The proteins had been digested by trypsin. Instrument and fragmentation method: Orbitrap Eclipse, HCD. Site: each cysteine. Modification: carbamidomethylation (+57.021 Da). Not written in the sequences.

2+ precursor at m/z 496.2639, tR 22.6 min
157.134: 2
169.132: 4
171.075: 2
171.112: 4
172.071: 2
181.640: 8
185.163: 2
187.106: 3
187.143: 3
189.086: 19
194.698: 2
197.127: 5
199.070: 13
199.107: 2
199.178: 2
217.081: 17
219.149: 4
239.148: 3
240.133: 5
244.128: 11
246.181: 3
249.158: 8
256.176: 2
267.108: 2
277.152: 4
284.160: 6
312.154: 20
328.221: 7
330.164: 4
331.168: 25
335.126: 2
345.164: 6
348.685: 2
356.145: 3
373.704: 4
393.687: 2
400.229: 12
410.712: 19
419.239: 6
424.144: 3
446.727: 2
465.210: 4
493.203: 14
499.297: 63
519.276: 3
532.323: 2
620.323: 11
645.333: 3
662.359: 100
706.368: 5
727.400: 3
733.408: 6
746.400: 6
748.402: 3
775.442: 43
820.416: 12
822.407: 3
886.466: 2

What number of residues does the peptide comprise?
The peptide is 8 residues long.

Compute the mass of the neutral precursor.
Neutral mass = 2 × (m/z − 1.00728) = 990.513 Da.

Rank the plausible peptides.
DTLYVRPQ
Chance of being right: 0.99

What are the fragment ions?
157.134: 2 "unassigned"
169.132: 4 "unassigned"
171.075: 2 "unassigned"
171.112: 4 "unassigned"
172.071: 2 "unassigned"
181.640: 8 "unassigned"
185.163: 2 "unassigned"
187.106: 3 "unassigned"
187.143: 3 "unassigned"
189.086: 19 "a(2)"
194.698: 2 "unassigned"
197.127: 5 "unassigned"
199.070: 13 "b(2)-H2O"
199.107: 2 "unassigned"
199.178: 2 "unassigned"
217.081: 17 "b(2)"
219.149: 4 "unassigned"
239.148: 3 "unassigned"
240.133: 5 "unassigned"
244.128: 11 "y(2)"
246.181: 3 "unassigned"
249.158: 8 "internal LY-CO"
256.176: 2 "internal VR"
267.108: 2 "unassigned"
277.152: 4 "internal LY"
284.160: 6 "unassigned"
312.154: 20 "b(3)-H2O"
328.221: 7 "unassigned"
330.164: 4 "b(3)"
331.168: 25 "unassigned"
335.126: 2 "unassigned"
345.164: 6 "unassigned"
348.685: 2 "unassigned"
356.145: 3 "unassigned"
373.704: 4 "unassigned"
393.687: 2 "unassigned"
400.229: 12 "y(3)"
410.712: 19 "unassigned"
419.239: 6 "internal YVR"
424.144: 3 "unassigned"
446.727: 2 "unassigned"
465.210: 4 "unassigned"
493.203: 14 "unassigned"
499.297: 63 "y(4)"
519.276: 3 "unassigned"
532.323: 2 "internal LYVR"
620.323: 11 "unassigned"
645.333: 3 "y(5)-NH3"
662.359: 100 "y(5)"
706.368: 5 "unassigned"
727.400: 3 "unassigned"
733.408: 6 "unassigned"
746.400: 6 "unassigned"
748.402: 3 "b(6)"
775.442: 43 "y(6)"
820.416: 12 "unassigned"
822.407: 3 "unassigned"
886.466: 2 "unassigned"